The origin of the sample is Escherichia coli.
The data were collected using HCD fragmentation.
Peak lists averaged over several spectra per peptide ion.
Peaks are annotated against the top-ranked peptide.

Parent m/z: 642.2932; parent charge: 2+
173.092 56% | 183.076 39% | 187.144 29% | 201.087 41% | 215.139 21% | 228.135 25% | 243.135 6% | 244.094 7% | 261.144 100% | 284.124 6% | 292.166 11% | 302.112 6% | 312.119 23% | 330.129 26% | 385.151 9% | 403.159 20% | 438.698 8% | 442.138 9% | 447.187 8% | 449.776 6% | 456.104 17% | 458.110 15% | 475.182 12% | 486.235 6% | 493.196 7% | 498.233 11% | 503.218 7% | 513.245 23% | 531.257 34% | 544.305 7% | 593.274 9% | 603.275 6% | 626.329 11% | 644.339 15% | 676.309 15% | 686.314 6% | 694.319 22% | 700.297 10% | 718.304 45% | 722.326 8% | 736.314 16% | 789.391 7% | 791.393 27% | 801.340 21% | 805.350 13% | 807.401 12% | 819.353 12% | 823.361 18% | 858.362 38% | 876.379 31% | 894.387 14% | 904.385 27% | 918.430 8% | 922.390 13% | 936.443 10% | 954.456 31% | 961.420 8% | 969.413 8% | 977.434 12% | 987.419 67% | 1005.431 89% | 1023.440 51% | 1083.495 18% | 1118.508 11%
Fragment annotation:
- y(2) +IE, 261.144
- y(6), 791.393
- y(7) +Y, 954.456
- y(8) +E, 1083.495
- b(2) +EA, 201.087
- b(3) +E, 330.129
- b(4) +Y, 493.196
- b(6) +KD, 736.314
- b(7) +W, 922.390
- b(8) +T, 1023.440
- y(2)-18, 243.135
- y(7)-18, 936.443
- b(2)-18, 183.076
- b(3)-18, 312.119
- b(4)-18, 475.182
- b(5)-18, 603.275
- b(6)-18, 718.304
- b(7)-18, 904.385
- b(8)-18, 1005.431
- b(8)-18^2, 503.218
- b(9)-18, 1118.508
- a(2), 173.092
- a(7), 894.387
- int. TI-28, 187.144
- int. TI, 215.139
- int. YK, 292.166
- int. DW, 302.112
- int. DWT-18, 385.151
- int. DWT, 403.159
- int. KDWT, 531.257
- int. YKDW, 593.274
Sequence: EAEYKDWTIE
Estimated confidence: 0.99
Formula: C58H82N12O21; Share of listed intensity explained: 62%; Residues whose order the peaks leave open: E1-A2, K5-D6, I9-E10